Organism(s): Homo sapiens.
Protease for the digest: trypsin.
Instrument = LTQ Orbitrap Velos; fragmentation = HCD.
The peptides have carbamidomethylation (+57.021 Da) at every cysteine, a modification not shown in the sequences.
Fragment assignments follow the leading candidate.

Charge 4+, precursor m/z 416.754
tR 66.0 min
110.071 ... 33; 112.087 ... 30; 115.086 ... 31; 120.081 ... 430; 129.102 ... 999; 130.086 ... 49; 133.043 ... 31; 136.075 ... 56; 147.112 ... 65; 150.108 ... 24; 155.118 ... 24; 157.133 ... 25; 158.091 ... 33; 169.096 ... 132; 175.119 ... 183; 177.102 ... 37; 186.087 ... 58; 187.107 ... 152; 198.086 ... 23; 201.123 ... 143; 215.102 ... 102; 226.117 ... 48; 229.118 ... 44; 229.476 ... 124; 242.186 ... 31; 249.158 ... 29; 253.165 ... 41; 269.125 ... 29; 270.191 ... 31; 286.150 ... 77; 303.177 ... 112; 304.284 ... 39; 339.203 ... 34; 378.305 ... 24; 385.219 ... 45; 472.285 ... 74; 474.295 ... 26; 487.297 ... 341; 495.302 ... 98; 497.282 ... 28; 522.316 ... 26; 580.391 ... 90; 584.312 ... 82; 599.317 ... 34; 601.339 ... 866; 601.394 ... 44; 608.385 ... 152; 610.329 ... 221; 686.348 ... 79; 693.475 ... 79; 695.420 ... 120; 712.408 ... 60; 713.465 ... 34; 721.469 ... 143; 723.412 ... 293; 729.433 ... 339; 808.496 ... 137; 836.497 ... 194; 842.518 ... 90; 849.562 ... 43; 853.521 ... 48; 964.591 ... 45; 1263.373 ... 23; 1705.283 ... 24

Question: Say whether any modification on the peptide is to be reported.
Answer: No reportable modification.

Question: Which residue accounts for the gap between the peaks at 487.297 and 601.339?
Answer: Here the gap is 114.042, a match for asparagine (N) with its residue mass of 114.043.

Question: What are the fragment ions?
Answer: y1 = 175.119 | y2 = 303.177 | y4 = 487.297 | y5 = 601.339 | y6 = 729.433 | y7 = 842.518 | y13+++ = 522.316 | b2 = 215.102 | y1-NH3 = 158.091 | y2-NH3 = 286.150 | y5-NH3 = 584.312 | y6-NH3 = 712.408 | a2 = 187.107 | PQL internal = 339.203 | DIR internal = 385.219 | IRPQ internal = 495.302 | immonium R-NH3 = 112.087

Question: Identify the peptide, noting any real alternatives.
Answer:
#1 VDIRPQLLKNALQR, 99%

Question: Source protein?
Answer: Heterochromatin protein 1-binding protein 3 (HP1BP3, Q5SSJ5), residues 294 to 307.

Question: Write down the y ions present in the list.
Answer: y1, y2, y4, y5, y6, y7 and y13.

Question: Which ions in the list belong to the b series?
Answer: b2.

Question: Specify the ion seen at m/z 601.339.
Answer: The signal at m/z 601.339 is annotated y5: the last 5 residues (NALQR), charge 1+.